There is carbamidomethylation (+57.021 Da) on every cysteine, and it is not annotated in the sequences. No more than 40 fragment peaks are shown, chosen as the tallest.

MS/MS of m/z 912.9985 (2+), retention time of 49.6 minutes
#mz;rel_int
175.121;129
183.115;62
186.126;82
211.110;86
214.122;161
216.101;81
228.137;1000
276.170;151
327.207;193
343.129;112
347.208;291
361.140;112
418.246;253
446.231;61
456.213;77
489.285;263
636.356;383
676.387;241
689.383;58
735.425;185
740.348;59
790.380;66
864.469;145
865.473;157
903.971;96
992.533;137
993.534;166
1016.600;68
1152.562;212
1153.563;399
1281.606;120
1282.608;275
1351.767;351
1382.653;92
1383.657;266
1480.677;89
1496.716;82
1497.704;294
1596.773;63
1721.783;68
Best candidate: SGESIPTHTLIWTAGVR
Reliability: 90%
Calculated mass: 1823.9530 Da | Precursor error: +16.1 ppm | Matched intensity: 16% | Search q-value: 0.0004
Peak annotations:
1351.767: y12
676.387: y12^2
175.121: y1
361.140: b4
343.129: b4-H2O
456.213: b5-H2O
1016.600: y9
689.383: y6
Looks chimeric with: INVNTECQEVFAAATR, 2+, precursor 911.95. Ions: b2 228.137, y2 276.170, b3 327.207, y3 347.208, y4 418.246, y5 489.285, y6 636.356, y7 735.425, y8 864.469, y9 992.533, y10 1152.562, y11 1281.606, y12 1382.653

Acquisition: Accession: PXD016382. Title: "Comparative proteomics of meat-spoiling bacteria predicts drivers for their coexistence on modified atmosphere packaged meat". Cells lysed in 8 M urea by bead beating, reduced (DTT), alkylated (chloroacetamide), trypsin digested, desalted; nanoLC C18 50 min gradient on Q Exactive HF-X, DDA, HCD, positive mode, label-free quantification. Sample conditions: material: bacterial cells; medium: meat simulation medium; time: exponential growth phase. The enzyme used for digestion was trypsin. Instrument and fragmentation method: Q Exactive HF-X, HCD.